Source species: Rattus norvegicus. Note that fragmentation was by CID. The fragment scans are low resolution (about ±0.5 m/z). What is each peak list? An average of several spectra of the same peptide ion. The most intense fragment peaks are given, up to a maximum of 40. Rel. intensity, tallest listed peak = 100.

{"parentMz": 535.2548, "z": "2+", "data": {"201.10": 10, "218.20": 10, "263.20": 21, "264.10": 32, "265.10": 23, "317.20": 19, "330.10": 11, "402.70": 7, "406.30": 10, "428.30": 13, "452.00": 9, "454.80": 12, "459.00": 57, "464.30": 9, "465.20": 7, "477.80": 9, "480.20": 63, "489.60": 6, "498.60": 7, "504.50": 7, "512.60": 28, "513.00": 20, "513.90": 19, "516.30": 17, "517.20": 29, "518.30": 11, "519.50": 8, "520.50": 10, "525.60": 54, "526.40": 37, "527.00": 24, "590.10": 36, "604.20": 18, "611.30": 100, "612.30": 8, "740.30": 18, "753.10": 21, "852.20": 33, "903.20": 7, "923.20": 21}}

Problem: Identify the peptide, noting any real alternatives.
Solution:
- Q(pyro)FAEMYVAK, 0.99

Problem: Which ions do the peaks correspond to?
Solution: 201.10 y2-NH3, 218.20 y2, 317.20 y3, 330.10 b3, 406.30 y7²⁺, 459.00 b4, 480.20 y4, 590.10 b5, 611.30 y5, 612.30 y5 iso1, 740.30 y6, 753.10 b6, 852.20 b7, 923.20 b8

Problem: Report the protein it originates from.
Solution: Elongation factor 2 (Eef2, P05197), residues 227 to 235.

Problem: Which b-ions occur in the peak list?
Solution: b3, b4, b5, b6, b7 and b8.